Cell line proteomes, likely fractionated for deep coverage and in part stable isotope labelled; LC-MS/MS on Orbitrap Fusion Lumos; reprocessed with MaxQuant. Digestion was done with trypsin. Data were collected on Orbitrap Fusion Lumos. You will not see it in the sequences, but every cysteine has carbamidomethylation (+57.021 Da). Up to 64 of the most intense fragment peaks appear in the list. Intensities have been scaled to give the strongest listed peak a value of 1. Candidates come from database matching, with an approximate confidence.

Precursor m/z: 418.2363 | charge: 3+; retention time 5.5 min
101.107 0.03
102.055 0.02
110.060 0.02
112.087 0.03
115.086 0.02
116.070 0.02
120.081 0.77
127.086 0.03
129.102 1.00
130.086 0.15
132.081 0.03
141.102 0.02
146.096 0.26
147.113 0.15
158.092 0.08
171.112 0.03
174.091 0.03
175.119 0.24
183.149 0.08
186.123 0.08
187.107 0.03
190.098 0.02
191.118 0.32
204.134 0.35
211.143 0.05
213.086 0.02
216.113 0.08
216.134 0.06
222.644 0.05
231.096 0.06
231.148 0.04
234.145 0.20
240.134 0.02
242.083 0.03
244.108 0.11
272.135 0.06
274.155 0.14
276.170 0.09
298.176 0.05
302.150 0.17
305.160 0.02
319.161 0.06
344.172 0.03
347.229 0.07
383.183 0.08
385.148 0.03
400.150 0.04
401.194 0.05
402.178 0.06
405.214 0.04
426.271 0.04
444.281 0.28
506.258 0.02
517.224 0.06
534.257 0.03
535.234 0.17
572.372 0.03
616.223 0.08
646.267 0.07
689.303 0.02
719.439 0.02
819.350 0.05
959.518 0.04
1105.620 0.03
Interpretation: FKEEFKPLSK, 99%
Molecular formula: C60H93N13O16
Monoisotopic mass: 1251.6863 Da
Mass error: +0.6 ppm
Matched intensity: 50%
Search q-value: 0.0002
Measured neutral mass: 1251.687 Da
Order not shown by the fragments: none
Peaks accounted for: 101.107 -> imm(K); 102.055 -> imm(E); 120.081 -> imm(F); 129.102 -> y(1)-H2O; 130.086 -> y(1)-NH3; 147.113 -> y(1); 216.134 -> y(2)-H2O; 222.644 -> y(4)²⁺; 234.145 -> y(2); 276.170 -> b(2); 298.176 -> int(PLS); 347.229 -> y(3); 405.214 -> b(3); 426.271 -> y(4)-H2O; 444.281 -> y(4); 506.258 -> a(4); 517.224 -> b(4)-NH3; 534.257 -> b(4); 572.372 -> y(5); 719.439 -> y(6); 959.518 -> y(8)-H2O; 1105.620 -> y(9)